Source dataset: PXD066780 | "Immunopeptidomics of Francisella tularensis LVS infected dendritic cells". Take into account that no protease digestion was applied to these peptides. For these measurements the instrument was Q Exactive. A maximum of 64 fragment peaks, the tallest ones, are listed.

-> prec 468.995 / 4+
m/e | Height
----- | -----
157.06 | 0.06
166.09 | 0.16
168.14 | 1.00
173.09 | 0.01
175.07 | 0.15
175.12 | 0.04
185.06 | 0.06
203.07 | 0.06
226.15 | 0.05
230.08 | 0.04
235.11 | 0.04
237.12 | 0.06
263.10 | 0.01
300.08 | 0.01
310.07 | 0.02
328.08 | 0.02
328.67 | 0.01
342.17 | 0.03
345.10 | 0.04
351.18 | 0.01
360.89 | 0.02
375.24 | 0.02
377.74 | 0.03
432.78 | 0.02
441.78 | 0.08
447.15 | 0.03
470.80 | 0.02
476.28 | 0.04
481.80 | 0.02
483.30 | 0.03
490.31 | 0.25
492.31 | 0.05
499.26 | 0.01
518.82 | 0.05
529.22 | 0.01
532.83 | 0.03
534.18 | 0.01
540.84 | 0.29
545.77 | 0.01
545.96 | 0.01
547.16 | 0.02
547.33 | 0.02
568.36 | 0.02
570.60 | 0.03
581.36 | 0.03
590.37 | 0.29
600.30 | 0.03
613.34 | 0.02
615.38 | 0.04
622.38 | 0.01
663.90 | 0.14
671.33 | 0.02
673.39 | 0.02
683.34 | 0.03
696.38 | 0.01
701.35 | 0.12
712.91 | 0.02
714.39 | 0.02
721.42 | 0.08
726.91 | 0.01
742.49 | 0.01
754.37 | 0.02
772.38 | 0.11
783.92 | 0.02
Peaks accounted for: a2 at 175.07, b2-H2O at 185.06, b2 at 203.07, y2-H2O at 226.15, b3-H2O at 300.08, DND internal at 345.10, y9+++ at 360.89, y6++ at 377.74, y7-H2O++ at 432.78, y7++ at 441.78, y8-NH3++ at 481.80, y4-H2O at 483.30, y8++ at 490.31, y9++ at 540.84, b5 at 547.16, y10-H2O++ at 581.36, y10++ at 590.37, y11++ at 663.90, y12-NH3++ at 712.91, y12++ at 721.42
Call: DSDNDFVTPKPRRTKP
Confidence in the match: firm, 99%
Also possible: none found
Molecular formula: C80H129N25O27
Backbone bonds with an ion: 8 of 15
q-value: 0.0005
Protein match: Condensin complex subunit 1 (Ncapd2, Q8K2Z4)
Location: 1322-1337